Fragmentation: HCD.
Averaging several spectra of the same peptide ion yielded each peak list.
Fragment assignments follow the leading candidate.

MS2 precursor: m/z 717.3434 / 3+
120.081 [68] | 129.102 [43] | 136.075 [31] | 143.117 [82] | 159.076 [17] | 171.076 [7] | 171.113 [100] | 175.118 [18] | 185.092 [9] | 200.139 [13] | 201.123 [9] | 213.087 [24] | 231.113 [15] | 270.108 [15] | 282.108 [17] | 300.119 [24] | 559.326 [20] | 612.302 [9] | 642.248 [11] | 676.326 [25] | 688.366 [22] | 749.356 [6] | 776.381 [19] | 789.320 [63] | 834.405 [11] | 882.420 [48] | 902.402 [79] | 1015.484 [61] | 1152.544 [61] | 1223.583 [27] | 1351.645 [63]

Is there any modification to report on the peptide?
Yes, it is modified: carbamidomethylation on C16 and carbamidomethylation on C17.

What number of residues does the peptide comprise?
Residues: 19.

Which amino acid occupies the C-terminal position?
It is arginine (R).

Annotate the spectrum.
immonium F 120.081; a2 143.117; b2 171.113; y1 175.118; internal DP-CO 185.092; internal SI 201.123; internal DP 213.087; internal PDS-H2O 282.108; internal PDS 300.119; y4 642.248; y11++ 676.326; y13++ 776.381; y5 789.320; y15++ 882.420; y6 902.402; y7 1015.484; y8 1152.544; y9 1223.583; y11 1351.645

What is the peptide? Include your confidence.
1. VATDPDSIGAAHLIFC(cam)C(cam)FR (prob. 99%)

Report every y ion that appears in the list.
y1, y4, y5, y6, y7, y8, y9, y11, y13 and y15.